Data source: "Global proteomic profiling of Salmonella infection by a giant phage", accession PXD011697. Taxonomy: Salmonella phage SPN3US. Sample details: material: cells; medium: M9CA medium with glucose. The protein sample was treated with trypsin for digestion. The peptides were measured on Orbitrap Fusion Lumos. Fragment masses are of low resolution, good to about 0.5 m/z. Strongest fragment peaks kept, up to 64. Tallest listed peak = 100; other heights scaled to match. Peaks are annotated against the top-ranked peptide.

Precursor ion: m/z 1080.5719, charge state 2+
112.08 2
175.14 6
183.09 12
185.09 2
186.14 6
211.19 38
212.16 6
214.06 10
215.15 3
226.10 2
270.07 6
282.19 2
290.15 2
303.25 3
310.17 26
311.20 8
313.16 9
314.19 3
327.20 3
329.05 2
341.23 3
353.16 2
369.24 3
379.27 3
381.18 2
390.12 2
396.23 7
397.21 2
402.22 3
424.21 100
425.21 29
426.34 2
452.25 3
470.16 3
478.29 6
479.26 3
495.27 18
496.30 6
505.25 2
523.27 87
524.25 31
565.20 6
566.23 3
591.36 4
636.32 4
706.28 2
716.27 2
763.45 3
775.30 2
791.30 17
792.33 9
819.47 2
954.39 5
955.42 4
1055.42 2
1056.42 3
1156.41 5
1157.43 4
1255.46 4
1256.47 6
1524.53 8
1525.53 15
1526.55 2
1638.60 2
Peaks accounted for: 112.08 [a1] | 175.14 [y1] | 183.09 [a2] | 211.19 [b2] | 282.19 [a3] | 303.25 [y2] | 310.17 [b3] | 396.23 [a4] | 402.22 [y3] | 424.21 [b4] | 425.21 [b4 13C] | 495.27 [a5] | 505.25 [b5-H2O] | 523.27 [b5] | 524.25 [b5 13C] | 565.20 [y4] | 566.23 [y4 13C] | 636.32 [b6] | 716.27 [b7-NH3] | 791.30 [y6] | 792.33 [y6 13C] | 954.39 [y7] | 955.42 [y7 13C] | 1055.42 [y8] | 1156.41 [y9] | 1157.43 [y9 13C] | 1255.46 [y10] | 1524.53 [y13]
First choice: [Delta:H(2)C(2)]-LAVNVIPGDVTTYPEYVQR (very likely)
Theoretical neutral mass: 2159.1263 Da; Precursor error: +1.4 ppm; Intensity explained: 75%; Bonds covered: 14 of 18; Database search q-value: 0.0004; Protein: Uncharacterized protein (SPN3US_0065, G5DEF8); Residues: 116-134; Species: Salmonella phage; Precursor neutral mass: 2159.129 Da